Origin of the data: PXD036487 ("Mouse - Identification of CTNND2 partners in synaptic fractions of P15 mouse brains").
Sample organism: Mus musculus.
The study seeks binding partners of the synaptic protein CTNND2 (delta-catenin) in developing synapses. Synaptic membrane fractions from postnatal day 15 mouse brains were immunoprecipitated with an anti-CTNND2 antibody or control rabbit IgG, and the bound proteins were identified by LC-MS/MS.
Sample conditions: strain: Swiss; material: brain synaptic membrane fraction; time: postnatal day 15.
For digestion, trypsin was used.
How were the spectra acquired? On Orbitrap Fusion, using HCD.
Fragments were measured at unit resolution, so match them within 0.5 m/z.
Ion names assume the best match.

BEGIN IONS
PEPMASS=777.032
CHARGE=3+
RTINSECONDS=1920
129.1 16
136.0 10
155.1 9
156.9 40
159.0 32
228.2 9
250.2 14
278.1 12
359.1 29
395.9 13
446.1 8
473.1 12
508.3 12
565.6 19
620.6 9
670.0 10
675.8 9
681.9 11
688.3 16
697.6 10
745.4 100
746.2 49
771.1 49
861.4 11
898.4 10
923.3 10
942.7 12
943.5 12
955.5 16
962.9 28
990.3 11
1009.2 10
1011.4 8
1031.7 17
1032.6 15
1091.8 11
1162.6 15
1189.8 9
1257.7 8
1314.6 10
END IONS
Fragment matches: y3 (359.1); y4 (446.1); y8 (923.3); y11 (1314.6); y16²⁺ (962.9); y17²⁺ (1031.7); y17³⁺ (688.3); b2 (155.1); b7²⁺ (395.9); b9²⁺ (508.3); b10²⁺ (565.6); b16²⁺ (942.7); y1-H2O (129.1); b3-H2O (250.2); parent-H2O³⁺ (771.1); imm Y (136.0)
Suggested sequence: GPLHTRQPQDEFYDQASPDK
Estimated probability: 99%
Modifications: none
Formula: C101H149N29O35
Monoisotopic mass: 2328.0771 Da
Share of listed intensity explained: 38%
Backbone bonds with an ion: 9 of 19
Source protein: Pcdh9 protein (Pcdh9, B2RXR7)
Residues: 1006-1025
Observed mass: 2328.074 Da
Order not fixed by the main ion series: G1-P2, T5-Q7, P8-Q9, E11-F12, Y13-A16, P18-K20